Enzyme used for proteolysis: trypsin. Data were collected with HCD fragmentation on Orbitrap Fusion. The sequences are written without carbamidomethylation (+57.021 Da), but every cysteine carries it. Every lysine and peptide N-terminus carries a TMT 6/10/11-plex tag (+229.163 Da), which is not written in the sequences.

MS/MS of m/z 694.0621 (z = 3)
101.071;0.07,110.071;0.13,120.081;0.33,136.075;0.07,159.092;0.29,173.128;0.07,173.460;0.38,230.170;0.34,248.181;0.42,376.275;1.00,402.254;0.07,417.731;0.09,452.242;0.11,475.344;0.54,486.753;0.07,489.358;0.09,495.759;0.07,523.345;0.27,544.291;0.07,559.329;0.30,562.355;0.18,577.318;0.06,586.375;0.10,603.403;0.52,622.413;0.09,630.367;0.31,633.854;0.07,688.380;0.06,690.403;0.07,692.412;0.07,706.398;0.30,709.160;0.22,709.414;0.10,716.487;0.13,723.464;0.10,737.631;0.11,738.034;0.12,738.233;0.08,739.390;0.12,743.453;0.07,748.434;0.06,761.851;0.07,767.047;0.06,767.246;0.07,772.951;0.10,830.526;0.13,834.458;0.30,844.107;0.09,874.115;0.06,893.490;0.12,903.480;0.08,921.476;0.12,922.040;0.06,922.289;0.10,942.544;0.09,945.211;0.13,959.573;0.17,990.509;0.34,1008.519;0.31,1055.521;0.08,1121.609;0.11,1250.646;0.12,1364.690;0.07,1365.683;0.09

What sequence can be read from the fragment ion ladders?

From precursor m/z 694.0621 and charge 3+, the neutral mass comes to 2079.164 Da.

y-ion series, C-terminus onward, starting at 19.018 (water plus a proton):
y1 376.275: +357.257 = K(+229.16)
y2 475.344: +99.069 = V
y3 603.403: +128.059 = Q
y4 716.487: +113.084 = L/I
y5 830.526: +114.039 = N
y6 959.573: +129.047 = E
Gap from the last y ion to MH+: 1120.60 = residues not identified by this step

b ions read from the N-terminal end; the starting point is a proton (1.007):
b 559.329: +558.322 = residues not identified by this step
b 706.398: +147.069 = F
b 834.458: +128.060 = Q
b 1008.519: +174.061 = tentatively S + S
b 1121.609: +113.090 = L/I
b 1250.646: +129.037 = E
b 1364.690: +114.044 = N

So far the sequence reads [gap 558.322]FQ[gap 174.061]LENLQVK, with masses in place of the unread parts. I and L are not distinguished.

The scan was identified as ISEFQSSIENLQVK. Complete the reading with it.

Gap 558.322 -> (+229.16)-ISE (558.322)
Gap 174.061 -> SS (174.064)
The whole peptide comes to 2079.162 Da, against 2079.164 measured.

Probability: 99%
Fragment assignments:
ion	m/z
y1	376.275
y2	475.344
y3	603.403
intact tag	230.170
b7-H2O	990.509
immonium F	120.081
b7	1008.519
b4	706.398
b5	834.458
b3	559.329
y6	959.573
y4	716.487
y5	830.526
b9	1250.646
b8	1121.609
y3-NH3	586.375
y6-NH3	942.544
b10 M+1	1365.683
b6-H2O	903.480
immonium Q	101.071
b10	1364.690
p-NH3 3+	688.380